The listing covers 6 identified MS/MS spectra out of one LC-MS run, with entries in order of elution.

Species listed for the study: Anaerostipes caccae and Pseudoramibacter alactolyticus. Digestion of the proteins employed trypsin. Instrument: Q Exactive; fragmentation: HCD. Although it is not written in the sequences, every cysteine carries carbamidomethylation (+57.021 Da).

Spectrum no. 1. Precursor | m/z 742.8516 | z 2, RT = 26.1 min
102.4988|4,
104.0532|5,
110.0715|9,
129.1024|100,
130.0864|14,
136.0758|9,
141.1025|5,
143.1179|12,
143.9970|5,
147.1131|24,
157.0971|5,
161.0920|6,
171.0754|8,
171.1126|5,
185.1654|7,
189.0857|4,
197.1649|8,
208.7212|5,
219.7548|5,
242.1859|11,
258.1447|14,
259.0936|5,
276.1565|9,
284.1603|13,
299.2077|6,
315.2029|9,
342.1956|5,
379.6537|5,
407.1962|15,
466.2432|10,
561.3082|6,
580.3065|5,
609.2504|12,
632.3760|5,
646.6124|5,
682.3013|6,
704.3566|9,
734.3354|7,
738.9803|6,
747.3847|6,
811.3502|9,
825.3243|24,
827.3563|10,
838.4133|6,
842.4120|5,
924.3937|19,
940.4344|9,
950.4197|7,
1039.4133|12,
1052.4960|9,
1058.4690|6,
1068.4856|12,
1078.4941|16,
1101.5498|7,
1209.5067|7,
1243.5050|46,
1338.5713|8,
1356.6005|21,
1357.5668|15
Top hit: KLGFDVSESDMEK
Estimated probability: 0.99
Runners-up: none close
Error: +1.5 ppm
Protein: PHP domain protein (ANACAC_02841, B0MH79)
Annotation: imm. M at 104.0532 | y1-18 at 129.1024 | y1-17 at 130.0864 | int. LG-28 at 143.1179 | y1 at 147.1131 | int. LG at 171.1126 | b2 at 242.1859 | y2-18 at 258.1447 | y2 at 276.1565 | b3 at 299.2077 | y3 at 407.1962 | b5 at 561.3082 | y5 at 609.2504 | p-17^2+ at 734.3354 | y7 at 825.3243 | y8 at 924.3937 | y9 at 1039.4133 | b10 at 1078.4941 | y11 at 1243.5050 | b12 at 1338.5713 | y12 at 1356.6005

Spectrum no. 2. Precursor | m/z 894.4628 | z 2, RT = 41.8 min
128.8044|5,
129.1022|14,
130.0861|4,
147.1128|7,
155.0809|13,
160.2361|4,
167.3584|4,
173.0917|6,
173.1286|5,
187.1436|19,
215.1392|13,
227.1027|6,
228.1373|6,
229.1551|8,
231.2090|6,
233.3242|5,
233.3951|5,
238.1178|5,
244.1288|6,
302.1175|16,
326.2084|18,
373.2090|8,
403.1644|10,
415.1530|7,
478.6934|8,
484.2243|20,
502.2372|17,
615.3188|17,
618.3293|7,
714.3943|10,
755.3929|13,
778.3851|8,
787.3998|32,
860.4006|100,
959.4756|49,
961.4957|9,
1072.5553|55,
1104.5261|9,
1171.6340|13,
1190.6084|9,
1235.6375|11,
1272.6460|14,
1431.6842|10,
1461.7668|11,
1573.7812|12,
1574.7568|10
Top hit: TIPGM[+15.9949]TVIVPSDDVEAK
Estimated probability: 0.90
Runners-up: none close
Error: +4.9 ppm
Protein: Transketolase, pyridine binding domain protein (ANACAC_01051, B0MBN0)
Annotation: y1-18 at 129.1022 | y1-17 at 130.0861 | y1 at 147.1128 | int. PG at 155.0809 | a2 at 187.1436 | b2 at 215.1392 | int. PGM[+15.9949] at 302.1175 | int. PGM[+15.9949]T at 403.1644 | int. PGM[+15.9949]TV at 502.2372 | int. PGM[+15.9949]TVI at 615.3188 | y15-64^2+ at 755.3929 | y15-18^2+ at 778.3851 | y15^2+ at 787.3998 | y8 at 860.4006 | y9 at 959.4756 | y10 at 1072.5553 | y11 at 1171.6340 | y15 at 1573.7812

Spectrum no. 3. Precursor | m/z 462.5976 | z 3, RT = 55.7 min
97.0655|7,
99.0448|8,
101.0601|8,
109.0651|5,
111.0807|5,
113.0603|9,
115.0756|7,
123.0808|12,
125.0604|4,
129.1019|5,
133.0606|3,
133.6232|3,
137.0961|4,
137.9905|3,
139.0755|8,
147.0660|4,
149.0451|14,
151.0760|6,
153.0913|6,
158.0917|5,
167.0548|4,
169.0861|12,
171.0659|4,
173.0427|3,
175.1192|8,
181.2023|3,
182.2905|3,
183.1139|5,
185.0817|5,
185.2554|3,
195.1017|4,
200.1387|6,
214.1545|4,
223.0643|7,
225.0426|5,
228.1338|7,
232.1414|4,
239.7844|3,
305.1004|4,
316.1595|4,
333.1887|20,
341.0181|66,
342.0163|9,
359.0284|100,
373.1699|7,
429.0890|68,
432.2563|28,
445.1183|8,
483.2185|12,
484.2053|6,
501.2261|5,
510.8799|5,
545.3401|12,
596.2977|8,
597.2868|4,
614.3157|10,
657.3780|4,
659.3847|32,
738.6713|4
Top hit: QLGSDLINLVTGR
Estimated probability: 0.99
Runners-up: none close
Error: +2.6 ppm
Protein: DUF5105 domain-containing protein (ANACAC_01410, B0MCW8)
Annotation: y1-17 at 158.0917 | y1 at 175.1192 | a2 at 214.1545 | y2 at 232.1414 | y3-17 at 316.1595 | y3 at 333.1887 | int. LGSD at 373.1699 | y4 at 432.2563 | b5-18 at 483.2185 | b5-17 at 484.2053 | b5 at 501.2261 | y5 at 545.3401 | b6-17 at 597.2868 | b6 at 614.3157 | y6 at 659.3847

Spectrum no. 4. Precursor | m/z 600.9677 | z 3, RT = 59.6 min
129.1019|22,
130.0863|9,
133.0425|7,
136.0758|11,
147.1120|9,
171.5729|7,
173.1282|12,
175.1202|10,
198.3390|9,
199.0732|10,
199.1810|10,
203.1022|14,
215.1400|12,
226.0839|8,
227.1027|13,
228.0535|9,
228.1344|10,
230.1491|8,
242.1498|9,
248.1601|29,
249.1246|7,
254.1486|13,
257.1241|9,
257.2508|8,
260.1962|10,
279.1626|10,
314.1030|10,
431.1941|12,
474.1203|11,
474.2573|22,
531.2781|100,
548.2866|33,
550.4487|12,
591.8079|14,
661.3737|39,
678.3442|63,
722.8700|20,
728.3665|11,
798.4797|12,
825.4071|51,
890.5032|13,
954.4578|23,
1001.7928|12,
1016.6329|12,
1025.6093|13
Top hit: GTLQQFATEFFGPETK
Estimated probability: 0.90
Runners-up: none close
Error: +4.6 ppm
Protein: Phenylalanine--tRNA ligase alpha subunit (pheS, B0MJ28)
Annotation: y1-18 at 129.1019 | y1-17 at 130.0863 | y1 at 147.1120 | int. TL at 215.1400 | int. PE at 227.1027 | y2-18 at 230.1491 | int. LQ at 242.1498 | y2 at 248.1601 | b3-18 at 254.1486 | int. QQ at 257.1241 | int. FGPE at 431.1941 | y4 at 474.2573 | y5 at 531.2781 | y6 at 678.3442 | b7-18 at 728.3665 | y7 at 825.4071 | y8 at 954.4578

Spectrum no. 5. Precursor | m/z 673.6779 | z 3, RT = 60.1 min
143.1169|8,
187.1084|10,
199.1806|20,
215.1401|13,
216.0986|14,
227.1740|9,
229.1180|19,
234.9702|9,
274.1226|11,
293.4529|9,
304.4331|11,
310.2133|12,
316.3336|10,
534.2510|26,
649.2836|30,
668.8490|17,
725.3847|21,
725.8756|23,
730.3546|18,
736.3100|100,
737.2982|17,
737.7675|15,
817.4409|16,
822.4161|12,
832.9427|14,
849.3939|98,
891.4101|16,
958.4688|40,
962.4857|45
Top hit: LCLSQGALDVLISDTEER
Estimated probability: 0.90
Runners-up: none close
Error: +6.4 ppm
Protein: Glycolate oxidase, subunit GlcD (ANACAC_01353, B0MCR1)
Annotation: int. LI-28 at 199.1806 | int. SQ at 216.0986 | int. LI at 227.1740 | int. LD at 229.1180 | b2 at 274.1226 | y4 at 534.2510 | y5 at 649.2836 | b7 at 730.3546 | y6 at 736.3100 | y7 at 849.3939 | b9 at 958.4688 | y8 at 962.4857

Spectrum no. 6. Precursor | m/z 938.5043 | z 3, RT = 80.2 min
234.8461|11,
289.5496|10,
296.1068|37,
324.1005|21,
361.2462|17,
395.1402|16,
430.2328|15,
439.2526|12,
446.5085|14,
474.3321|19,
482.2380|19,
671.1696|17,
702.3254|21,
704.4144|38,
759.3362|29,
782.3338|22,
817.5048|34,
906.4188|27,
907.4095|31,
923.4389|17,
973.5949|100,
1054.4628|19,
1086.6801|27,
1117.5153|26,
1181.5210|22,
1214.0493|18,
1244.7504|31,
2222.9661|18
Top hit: TSSGYSLLNLM[+15.9949]IGSEGTLGVITELTLK
Estimated probability: 0.90
Runners-up: none close
Error: +4.7 ppm
Protein: Glycolate oxidase, subunit GlcD (ANACAC_01345, B0MCQ3)
Annotation: y3 at 361.2462 | y4 at 474.3321 | y6 at 704.4144 | y7 at 817.5048 | b9-17 at 906.4188 | y9 at 973.5949 | y10 at 1086.6801 | y12 at 1244.7504